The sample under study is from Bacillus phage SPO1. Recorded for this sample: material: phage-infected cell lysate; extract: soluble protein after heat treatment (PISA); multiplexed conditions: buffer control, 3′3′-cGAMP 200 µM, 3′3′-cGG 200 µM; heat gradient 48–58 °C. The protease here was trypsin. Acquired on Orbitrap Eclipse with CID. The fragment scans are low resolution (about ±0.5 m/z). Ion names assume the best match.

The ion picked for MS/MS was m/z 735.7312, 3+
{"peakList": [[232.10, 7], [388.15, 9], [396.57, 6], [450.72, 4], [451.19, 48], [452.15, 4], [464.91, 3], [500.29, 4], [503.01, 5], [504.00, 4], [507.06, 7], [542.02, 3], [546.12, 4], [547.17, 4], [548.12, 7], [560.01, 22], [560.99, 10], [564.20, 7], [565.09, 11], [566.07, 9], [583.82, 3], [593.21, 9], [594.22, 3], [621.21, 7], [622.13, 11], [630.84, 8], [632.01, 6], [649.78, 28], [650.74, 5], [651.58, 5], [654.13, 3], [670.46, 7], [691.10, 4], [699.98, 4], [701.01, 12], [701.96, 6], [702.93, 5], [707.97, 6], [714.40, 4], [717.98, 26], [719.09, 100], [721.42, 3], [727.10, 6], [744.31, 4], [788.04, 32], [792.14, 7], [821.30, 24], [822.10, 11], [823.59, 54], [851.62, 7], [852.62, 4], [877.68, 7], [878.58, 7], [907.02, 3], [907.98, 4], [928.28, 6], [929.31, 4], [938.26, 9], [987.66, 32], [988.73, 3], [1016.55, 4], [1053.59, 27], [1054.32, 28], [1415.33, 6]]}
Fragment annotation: 232.10 = y2, 388.15 = y4, 503.01 = y5, 560.01 = y6, 546.12 = b2, 928.28 = b6, 593.21 = b9^2, 649.78 = b10^2, 788.04 = b12^2, 823.59 = b13^2, 938.26 = b16^2, 987.66 = b17^2, 542.02 = y6-H2O, 821.30 = y17-H2O^2, 560.99 = y6 iso1, 929.31 = b6 iso1
Proposed peptides:
  [TMTpro]-LQPEGVAGELYIAGDGVGR - 90%
Modified residues: a TMTpro tag on the N-terminus | Calculated mass: 2204.1762 Da | Share of listed intensity explained: 35% | Bonds covered: 10 of 18 | Measured neutral mass: 2204.172 Da